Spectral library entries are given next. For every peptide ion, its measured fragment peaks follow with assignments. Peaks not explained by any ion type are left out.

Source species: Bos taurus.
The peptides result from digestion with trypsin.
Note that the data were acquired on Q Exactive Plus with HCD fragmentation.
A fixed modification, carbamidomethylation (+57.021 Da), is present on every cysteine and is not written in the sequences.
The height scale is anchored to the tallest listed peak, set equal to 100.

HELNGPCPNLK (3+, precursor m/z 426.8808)
129.102   55 y1-H2O
130.086   23 y1-NH3
133.043   12 immonium C(cam)
147.113   40 y1
239.114   14 a2
260.197   21 y2
267.108   40 b2
325.188   24 PNL internal
362.182   19 b3-H2O
364.692   17 y6++
374.240   17 y3
380.193   14 b3
471.293   100 y4
534.230   63 b5-NH3
551.256   36 b5
614.297   12 y5-NH3
631.324   21 y5
How sure: confident, 99%

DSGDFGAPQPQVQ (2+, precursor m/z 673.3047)
120.081   12 immonium F
130.050   41 y1-NH3
147.077   73 y1
175.071   8 a2
185.056   4 b2-H2O
198.124   8 PQ-CO internal
203.066   15 b2
205.097   4 FG internal
226.119   100 PQ internal
229.118   4 y2-NH3
242.077   10 b3-H2O
246.145   42 y2
260.087   13 b3
325.187   47 PQV internal
357.104   6 b4-H2O
375.114   17 b4
391.162   7 DFGA internal
451.230   15 PQPQ internal
454.230   13 y4-NH3
471.256   89 y4
522.183   4 b5
550.298   15 PQPQV internal
579.208   5 b6
632.231   13 b7-H2O
650.242   26 b7
696.369   20 y6
847.361   4 a9
875.353   9 b9
How sure: confident, 99%